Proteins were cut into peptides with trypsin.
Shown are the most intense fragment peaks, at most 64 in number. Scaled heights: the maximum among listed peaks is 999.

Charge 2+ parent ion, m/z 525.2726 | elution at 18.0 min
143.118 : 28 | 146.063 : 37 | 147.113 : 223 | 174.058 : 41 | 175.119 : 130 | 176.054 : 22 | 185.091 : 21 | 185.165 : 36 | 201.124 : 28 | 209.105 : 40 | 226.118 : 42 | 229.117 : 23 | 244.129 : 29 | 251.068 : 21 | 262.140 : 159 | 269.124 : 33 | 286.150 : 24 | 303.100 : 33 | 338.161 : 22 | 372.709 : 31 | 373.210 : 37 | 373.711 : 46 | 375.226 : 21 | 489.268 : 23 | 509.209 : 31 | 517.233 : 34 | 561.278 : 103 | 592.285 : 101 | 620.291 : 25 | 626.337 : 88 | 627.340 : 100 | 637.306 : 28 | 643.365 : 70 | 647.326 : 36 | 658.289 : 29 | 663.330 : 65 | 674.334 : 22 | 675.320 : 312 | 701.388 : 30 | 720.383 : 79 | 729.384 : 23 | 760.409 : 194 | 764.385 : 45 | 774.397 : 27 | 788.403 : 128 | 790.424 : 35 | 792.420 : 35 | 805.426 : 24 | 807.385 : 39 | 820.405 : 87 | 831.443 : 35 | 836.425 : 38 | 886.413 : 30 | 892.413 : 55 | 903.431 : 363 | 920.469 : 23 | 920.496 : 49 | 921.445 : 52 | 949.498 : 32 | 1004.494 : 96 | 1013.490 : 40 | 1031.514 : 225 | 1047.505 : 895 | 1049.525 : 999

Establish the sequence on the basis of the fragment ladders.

Neutral mass 1048.531 Da (precursor m/z 525.2726, 2+).

y ions: C-terminus first, starting mass water plus a proton (19.018):
y1 147.113: +128.095 = K
y2 262.140: +115.027 = D
y3 375.226: +113.086 = L/I
y4 489.268: +114.042 = N
y6 764.385: +275.117 = possibly F + Q, or K + M(+15.99)
y7 920.496: +156.111 = R
Subtracting the last y ion from MH+: 129.04 = E

b series, N-terminal residue first, counted from a proton (1.007):
b2 286.150: +285.143 = possibly E + R, or V + W
b4 561.278: +275.128 = possibly F + Q, or K + M(+15.99)
b5 675.320: +114.042 = N
b6 788.403: +113.083 = L/I
b7 903.431: +115.028 = D
Step from the last b ion to MH+ less water: 128.10 = K

Putting the steps together: ER[275.128]NLDK. This is not a full sequence. Leu and Ile weigh the same, so both are written L.

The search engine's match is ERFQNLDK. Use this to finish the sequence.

The gap of 275.128 is FQ, calculated 275.127.
Calculated mass 1048.530 Da; observed 1048.531 Da.

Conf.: very strong, 99%
Annotated peaks: y(1) = 147.113, y(2) = 262.140, y(3) = 375.226, y(4) = 489.268, y(6) = 764.385, y(7) = 920.496, b(2) = 286.150, b(4) = 561.278, b(5) = 675.320, b(5)++ = 338.161, b(6) = 788.403, b(7) = 903.431, y(2)-H2O = 244.129, b(2)-NH3 = 269.124, b(5)-NH3 = 658.289, b(7)-NH3 = 886.413, a(5) = 647.326, a(6) = 760.409